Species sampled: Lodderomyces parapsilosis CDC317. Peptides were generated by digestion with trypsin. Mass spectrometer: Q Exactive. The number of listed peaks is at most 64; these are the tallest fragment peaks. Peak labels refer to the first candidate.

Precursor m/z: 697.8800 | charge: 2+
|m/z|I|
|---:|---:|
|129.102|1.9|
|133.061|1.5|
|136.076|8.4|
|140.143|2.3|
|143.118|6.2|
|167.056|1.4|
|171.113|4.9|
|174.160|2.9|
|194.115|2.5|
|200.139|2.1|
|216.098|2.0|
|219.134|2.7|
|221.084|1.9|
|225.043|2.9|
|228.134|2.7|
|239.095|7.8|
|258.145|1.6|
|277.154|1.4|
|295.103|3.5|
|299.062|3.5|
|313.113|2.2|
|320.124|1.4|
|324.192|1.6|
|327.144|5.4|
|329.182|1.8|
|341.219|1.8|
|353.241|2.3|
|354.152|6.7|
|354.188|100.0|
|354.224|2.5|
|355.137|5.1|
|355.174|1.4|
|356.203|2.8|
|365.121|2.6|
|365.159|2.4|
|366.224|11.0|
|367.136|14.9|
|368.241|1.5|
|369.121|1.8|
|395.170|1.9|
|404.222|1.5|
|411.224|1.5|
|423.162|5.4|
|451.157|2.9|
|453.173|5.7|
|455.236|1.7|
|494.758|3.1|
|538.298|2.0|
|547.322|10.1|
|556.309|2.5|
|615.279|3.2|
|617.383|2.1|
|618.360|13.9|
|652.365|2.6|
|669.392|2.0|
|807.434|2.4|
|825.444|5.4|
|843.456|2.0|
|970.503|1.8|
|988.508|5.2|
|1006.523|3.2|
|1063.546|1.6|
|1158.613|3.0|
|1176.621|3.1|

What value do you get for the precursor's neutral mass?
Computed: 1393.745 Da. Method: (m/z − 1.00728) × 2.

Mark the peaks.
136.076 -> Y immonium, 825.444 -> b8-H2O, 988.508 -> b9-H2O, 1006.523 -> b9, 1176.621 -> b11, 1158.613 -> b11-H2O, 228.134 -> b2, 219.134 -> y2, 652.365 -> b6-NH3, 556.309 -> b5, 200.139 -> a2, 538.298 -> b5-H2O, 669.392 -> b6, 843.456 -> b8, 341.219 -> b3, 258.145 -> y3-H2O, 324.192 -> b3-NH3, 411.224 -> b4-NH3

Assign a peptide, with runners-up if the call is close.
QVISQISSYLGIS
Certainty: 99%

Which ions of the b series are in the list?
b2, b3, b5, b6, b8, b9 and b11.

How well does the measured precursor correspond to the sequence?
m/z calculated: 697.8799. Resulting error: +0.1 ppm.